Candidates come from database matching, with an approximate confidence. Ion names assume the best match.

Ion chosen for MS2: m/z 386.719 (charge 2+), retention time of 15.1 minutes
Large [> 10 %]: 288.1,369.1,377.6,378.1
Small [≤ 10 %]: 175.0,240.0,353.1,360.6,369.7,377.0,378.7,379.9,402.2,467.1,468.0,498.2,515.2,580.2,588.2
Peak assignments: 377.6 is precursor-H2O++, 402.2 is y4, 353.1 is b3-H2O, 580.2 is b6-H2O, 515.2 is y5, 175.0 is y1, 240.0 is b2-H2O
Putative peptide: QELGAVR, probability 98%
Elemental formula: C32H57N11O11 | Theoretical neutral mass: 771.4239 Da | Bonds covered: 3 of 6 | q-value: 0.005 | Taxon: Homo sapiens | Measured neutral mass: 771.423 Da

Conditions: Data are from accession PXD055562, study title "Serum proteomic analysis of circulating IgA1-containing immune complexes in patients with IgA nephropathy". In terms of species, the sample is from Homo sapiens. Proteolytic enzyme: trypsin. The measurements were made on LTQ Orbitrap Velos. The fragment scans are low resolution (about ±0.5 m/z).